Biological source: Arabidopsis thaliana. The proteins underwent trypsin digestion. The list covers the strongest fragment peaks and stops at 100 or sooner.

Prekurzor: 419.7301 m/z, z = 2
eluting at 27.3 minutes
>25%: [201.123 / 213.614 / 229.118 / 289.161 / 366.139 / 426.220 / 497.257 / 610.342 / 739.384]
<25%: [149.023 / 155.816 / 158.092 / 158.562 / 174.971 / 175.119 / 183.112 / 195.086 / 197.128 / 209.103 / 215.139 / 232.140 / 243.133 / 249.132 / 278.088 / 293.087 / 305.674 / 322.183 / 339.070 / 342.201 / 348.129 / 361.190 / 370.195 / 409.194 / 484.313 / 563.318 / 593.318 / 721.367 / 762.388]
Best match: VELAHGGR, confident, 98%
Modifications: none
Error: -0.1 ppm
Share of listed intensity explained: 87%
Measured neutral mass: 837.446 Da
Residues whose order the peaks leave open: none
Peak labels: 158.092 = y1-NH3 | 175.119 = y1 | 195.086 = internal HG | 201.123 = a2 | 209.103 = internal AH | 213.614 = y4 2+ | 215.139 = internal EL-CO | 229.118 = b2 | 232.140 = y2 | 243.133 = internal EL | 249.132 = y5 2+ | 289.161 = y3 | 305.674 = y6 2+ | 342.201 = b3 | 361.190 = y7-H2O 2+ | 370.195 = y7 2+ | 409.194 = y4-NH3 | 426.220 = y4 | 497.257 = y5 | 593.318 = y6-NH3 | 610.342 = y6 | 721.367 = y7-H2O | 739.384 = y7